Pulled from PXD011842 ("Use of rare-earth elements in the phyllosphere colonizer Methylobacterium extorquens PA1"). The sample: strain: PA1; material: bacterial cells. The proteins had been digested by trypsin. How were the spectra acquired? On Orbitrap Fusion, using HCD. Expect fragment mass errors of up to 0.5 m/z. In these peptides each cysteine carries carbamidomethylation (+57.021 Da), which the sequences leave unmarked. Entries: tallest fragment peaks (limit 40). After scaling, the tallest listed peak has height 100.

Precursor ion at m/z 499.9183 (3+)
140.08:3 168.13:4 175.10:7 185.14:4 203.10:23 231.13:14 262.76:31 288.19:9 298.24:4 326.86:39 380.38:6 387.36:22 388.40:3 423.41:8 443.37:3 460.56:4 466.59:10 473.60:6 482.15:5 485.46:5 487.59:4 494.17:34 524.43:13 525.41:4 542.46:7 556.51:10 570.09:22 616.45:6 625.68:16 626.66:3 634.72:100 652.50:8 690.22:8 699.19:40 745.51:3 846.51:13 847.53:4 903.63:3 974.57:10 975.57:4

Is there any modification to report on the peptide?
No modifications to list.

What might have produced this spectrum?
TEESRGADGAHVIR, 0.99

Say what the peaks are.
{"y1": 175.10, "a2": 203.10, "b2": 231.13, "y4(2+)": 262.76, "y2": 288.19, "y5(2+)": 298.24, "y6(2+)": 326.86, "y11(3+)": 380.38, "y3": 387.36, "y3 13C": 388.40, "b9-H2O(2+)": 443.37, "y13(3+)": 466.59, "p-H2O(3+)": 494.17, "y4": 524.43, "y4 13C": 525.41, "b11(2+)": 556.51, "y11(2+)": 570.09, "y12-H2O(2+)": 625.68, "y12(2+)": 634.72, "y6": 652.50, "y13-H2O(2+)": 690.22, "y13(2+)": 699.19, "b8": 846.51, "b8 13C": 847.53, "b9": 903.63, "b10": 974.57, "b10 13C": 975.57}

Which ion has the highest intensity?
At m/z 634.72 the ion is y12(2+), which denotes the last 12 residues (ESRGADGAHVIR), charge 2+.

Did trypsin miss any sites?
Yes, 1: after R5.